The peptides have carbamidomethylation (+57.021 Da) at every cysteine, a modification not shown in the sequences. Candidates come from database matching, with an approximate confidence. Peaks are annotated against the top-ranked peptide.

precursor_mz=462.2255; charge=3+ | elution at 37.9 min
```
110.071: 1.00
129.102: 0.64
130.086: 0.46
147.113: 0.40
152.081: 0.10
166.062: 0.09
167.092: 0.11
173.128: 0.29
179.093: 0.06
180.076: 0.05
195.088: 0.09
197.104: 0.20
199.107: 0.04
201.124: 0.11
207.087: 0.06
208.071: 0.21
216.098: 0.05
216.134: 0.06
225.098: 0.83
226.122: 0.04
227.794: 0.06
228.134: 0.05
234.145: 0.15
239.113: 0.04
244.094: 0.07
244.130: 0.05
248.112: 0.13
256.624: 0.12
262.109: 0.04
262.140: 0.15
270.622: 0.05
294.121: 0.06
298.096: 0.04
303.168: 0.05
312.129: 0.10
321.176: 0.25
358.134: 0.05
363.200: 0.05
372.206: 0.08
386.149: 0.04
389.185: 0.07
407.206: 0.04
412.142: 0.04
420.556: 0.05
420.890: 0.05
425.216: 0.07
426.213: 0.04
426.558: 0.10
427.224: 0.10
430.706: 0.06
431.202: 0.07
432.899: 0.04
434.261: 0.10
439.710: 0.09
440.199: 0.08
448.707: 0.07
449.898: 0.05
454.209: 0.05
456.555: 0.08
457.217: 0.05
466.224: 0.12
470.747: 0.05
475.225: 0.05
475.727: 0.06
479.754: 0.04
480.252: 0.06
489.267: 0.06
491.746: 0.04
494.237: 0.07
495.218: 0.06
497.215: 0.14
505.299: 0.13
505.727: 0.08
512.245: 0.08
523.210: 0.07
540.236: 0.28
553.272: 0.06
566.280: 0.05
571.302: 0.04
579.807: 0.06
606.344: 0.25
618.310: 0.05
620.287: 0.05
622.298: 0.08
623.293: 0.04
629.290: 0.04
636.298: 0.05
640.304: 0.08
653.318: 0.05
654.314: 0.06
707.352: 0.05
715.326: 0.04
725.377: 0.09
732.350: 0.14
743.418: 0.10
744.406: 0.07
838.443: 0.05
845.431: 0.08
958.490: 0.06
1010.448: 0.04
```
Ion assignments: [(147.113, "y1"), (262.140, "y2"), (489.267, "y4"), (618.310, "y5"), (732.350, "y6"), (845.431, "y7"), (491.746, "y8^2"), (540.236, "b4"), (270.622, "b4^2"), (653.318, "b5"), (448.707, "b7^2"), (1010.448, "b8"), (505.727, "b8^2"), (129.102, "y1-H2O"), (130.086, "y1-NH3"), (244.130, "y2-H2O"), (715.326, "y6-NH3"), (226.122, "b2-NH3"), (386.149, "b3-NH3"), (523.210, "b4-NH3"), (262.109, "b4-NH3^2"), (636.298, "b5-NH3"), (440.199, "b7-NH3^2"), (497.215, "b8-NH3^2"), (553.272, "b9-H2O^2"), (456.555, "precursor-NH3^3"), (358.134, "internal-NEN"), (412.142, "internal-NCH"), (494.237, "internal-HLNE"), (110.071, "imm(H)")]
Candidates, best first:
1. KNCHLNENIDK 0.99
Modified residues: only the fixed ones; Chemical formula: C56H93N19O20S; Monoisotopic mass: 1383.6565 Da; Error: -1.3 ppm; Organism: Mus musculus; Measured neutral mass: 1383.655 Da; Order not fixed by the main ion series: K1-C3
Likely interfering peptide: SHSLSQHTAISSK, charge 3, m/z 461.57; its peaks: b2 225.098, y2 234.145, b3 312.129, y3 321.176, b4 425.216, y4 434.261, y5 505.299, b5 512.245, y6 606.344, b6 640.304, y9 958.490

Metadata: Sample organism: Mus musculus. Enzyme used for proteolysis: trypsin. The measurements used Orbitrap Exploris 480 as the mass spectrometer and HCD for fragmentation.